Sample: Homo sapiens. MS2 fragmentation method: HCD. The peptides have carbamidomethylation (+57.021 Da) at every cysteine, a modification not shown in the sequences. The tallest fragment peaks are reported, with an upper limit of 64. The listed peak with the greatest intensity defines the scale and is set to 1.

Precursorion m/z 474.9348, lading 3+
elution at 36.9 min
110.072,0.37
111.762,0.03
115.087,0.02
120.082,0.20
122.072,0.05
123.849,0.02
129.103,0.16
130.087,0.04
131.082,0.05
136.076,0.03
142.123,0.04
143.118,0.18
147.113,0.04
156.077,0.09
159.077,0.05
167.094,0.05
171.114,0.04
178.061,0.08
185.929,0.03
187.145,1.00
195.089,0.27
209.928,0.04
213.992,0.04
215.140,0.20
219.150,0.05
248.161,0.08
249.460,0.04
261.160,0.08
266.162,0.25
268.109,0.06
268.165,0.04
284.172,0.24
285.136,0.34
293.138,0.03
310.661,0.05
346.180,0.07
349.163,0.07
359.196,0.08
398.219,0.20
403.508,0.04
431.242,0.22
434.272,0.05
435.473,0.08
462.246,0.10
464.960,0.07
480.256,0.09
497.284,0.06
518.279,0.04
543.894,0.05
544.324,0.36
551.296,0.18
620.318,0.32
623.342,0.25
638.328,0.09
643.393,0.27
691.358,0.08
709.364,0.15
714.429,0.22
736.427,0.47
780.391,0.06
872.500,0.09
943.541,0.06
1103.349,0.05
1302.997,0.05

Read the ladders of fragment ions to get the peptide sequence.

In neutral form, the 3+ precursor at m/z 474.9348 has a mass of 1421.783 Da.

Stepping through the y ions from the C-terminus, beginning from water plus a proton (19.018):
y1 147.113: +128.095 = K
y2 284.172: +137.059 = H
y3 431.242: +147.070 = F
y4 544.324: +113.082 = L/I
y5 643.393: +99.069 = V
y6 714.429: +71.036 = A
y8 872.500: +158.071 = perhaps A + S, or G + T (order unknown)
y9 943.541: +71.041 = A
Subtracting the last y ion from MH+: 479.25 = residues left unassigned

Starting from a proton (1.007), the b series reads from the N-terminus:
b2 195.089: +194.082 = perhaps G + H (order unknown)
b ion 480.256: +285.167 = perhaps V + W (order unknown)
b ion 551.296: +71.040 = A
b ion 638.328: +87.032 = S
b ion 709.364: +71.036 = A
b ion 780.391: +71.027 = A

Reading, N- to C-terminus: <gap 194.082><gap 285.167>ASAAVLFHK (unresolved stretches are given as masses). Read L as L or I.

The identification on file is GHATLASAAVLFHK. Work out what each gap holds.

194.082 Da is GH, whose residues add up to 194.080.
285.167 Da is ATL, whose residues add up to 285.169.
Its calculated mass is 1421.778 Da, and the precursor gives 1421.783.

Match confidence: 0.99
Annotated peaks:
ion	m/z
immonium H	110.072
immonium F	120.082
y1-H2O	129.103
y1-NH3	130.087
int. AS-CO	131.082
int. AV-CO	143.118
y1	147.113
int. AS	159.077
a2	167.094
int. AV	171.114
int. TL-CO	187.145
b2	195.089
int. TL	215.140
int. LF	261.160
y2-H2O	266.162
y2	284.172
int. FH	285.136
b7-H2O^2	310.661
b8-H2O^2	346.180
b4-H2O	349.163
int. LFH	398.219
y3	431.242
b5-H2O	462.246
b5	480.256
int. VLFH	497.284
y4	544.324
b6	551.296
b7-H2O	620.318
b7	638.328
y5	643.393
b8-H2O	691.358
b8	709.364
y6	714.429
b9	780.391
y8	872.500
y9	943.541